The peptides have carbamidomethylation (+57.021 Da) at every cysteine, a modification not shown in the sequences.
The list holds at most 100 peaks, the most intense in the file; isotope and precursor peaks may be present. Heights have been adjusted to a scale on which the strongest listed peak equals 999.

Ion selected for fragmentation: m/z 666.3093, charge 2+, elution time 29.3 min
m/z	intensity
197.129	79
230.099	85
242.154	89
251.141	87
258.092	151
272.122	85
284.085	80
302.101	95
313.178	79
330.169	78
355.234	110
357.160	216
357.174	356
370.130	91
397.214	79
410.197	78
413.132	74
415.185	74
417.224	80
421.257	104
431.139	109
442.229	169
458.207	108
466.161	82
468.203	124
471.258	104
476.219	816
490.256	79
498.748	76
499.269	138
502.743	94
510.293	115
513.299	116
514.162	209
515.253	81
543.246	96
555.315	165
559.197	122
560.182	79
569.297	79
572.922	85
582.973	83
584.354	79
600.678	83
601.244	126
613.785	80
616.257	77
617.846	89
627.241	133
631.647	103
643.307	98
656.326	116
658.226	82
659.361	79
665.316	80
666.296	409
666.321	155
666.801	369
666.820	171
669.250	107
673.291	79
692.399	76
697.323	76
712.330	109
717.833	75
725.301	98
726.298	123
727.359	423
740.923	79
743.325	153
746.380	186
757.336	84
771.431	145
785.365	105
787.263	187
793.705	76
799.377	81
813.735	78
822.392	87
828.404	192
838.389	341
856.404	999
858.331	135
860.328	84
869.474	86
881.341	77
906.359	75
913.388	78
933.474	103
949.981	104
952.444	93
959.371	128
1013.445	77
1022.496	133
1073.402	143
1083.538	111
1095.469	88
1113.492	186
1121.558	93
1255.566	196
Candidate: IAAVAEDGEPCVT
Confidence in the match: near certain, 99%
Lower-ranked matches: nothing close
Modified residues: only the fixed ones
Elemental formula: C55H90N14O22S
Calculated monoisotopic mass: 1330.6075 Da
Error: -2.6 ppm
Intensity explained: 29%
From protein: 6-phosphogluconate dehydrogenase, decarboxylating (gnd, P00350)
Position in protein: 159-171
Protein's organism: Escherichia coli
Precursor neutral mass: 1330.604 Da
Cleavage: one end was not made by the enzyme
Fragment matches: y4 (476.219), y8 (906.359), b4 (355.234), b6 (555.315), b8 (727.359), b9 (856.404), b11 (1113.492), y4-H2O (458.207), y9-H2O (959.371), b9-H2O (838.389), b11-H2O (1095.469), int EDG (302.101), int PCV (357.160), int VAED (415.185), int EDGE (431.139)

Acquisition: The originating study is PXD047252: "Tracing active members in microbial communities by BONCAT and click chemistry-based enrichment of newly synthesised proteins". The study covers Saccharomyces cerevisiae and Escherichia coli str. K-12 substr. W3110. Protein digestion was performed with trypsin. Spectrometer: Bruker Daltonics timsTOF series.